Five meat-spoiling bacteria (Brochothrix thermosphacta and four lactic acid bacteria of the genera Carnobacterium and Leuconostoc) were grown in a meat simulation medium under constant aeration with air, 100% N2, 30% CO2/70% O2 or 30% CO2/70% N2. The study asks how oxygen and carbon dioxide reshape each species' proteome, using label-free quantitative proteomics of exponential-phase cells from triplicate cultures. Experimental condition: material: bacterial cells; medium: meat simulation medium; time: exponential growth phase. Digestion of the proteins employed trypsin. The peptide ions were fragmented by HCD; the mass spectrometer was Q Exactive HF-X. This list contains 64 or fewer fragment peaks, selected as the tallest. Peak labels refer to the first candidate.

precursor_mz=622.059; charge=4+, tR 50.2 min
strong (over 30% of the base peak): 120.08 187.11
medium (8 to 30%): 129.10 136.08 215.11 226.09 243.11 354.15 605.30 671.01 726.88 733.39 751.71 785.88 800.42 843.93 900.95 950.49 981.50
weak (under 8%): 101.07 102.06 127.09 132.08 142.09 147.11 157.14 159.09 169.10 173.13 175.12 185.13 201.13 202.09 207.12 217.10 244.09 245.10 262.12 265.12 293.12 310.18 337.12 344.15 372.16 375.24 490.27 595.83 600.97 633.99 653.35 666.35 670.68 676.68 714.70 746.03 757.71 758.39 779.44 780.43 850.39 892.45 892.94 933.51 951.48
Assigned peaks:
175.12: y1 +R
375.24: y3 +VT
490.27: y4 +D
605.30: y5 +D
733.39: y6 +K
933.51: y8 +TV
595.83: y10(2+) +KE
653.35: y11(2+) +D
726.88: y12(2+) +F
800.42: y13(2+) +F
843.93: y14(2+) +S
900.95: y15(2+) +N
600.97: y15(3+)
950.49: y16(2+) +V
633.99: y16(3+)
676.68: y17(3+) +Q
714.70: y18(3+) +N
757.71: y19(3+) +E
215.11: b2 +DV
344.15: b3 +E
187.11: a2
173.13: internal-TV-CO
201.13: internal-TV
202.09: internal-NS
226.09: internal-EN-H2O
243.11: internal-NQ
244.09: internal-EN
354.15: internal-ENQ-H2O
372.16: internal-ENQ
101.07: Q immonium
102.06: E immonium
120.08: F immonium
Proposed peptides:
  DVENQVNSFFDKETVKDDVTR (confidence 99%)
Monoisotopic mass: 2484.1769 Da
Matched intensity: 65%
Bonds covered: 16 of 20
Protein match: MapZ extracellular domain-containing protein (RAK27_18605, A0AAW9KBY0)
Taxon: Carnobacterium maltaromaticum
Precursor neutral mass: 2484.207 Da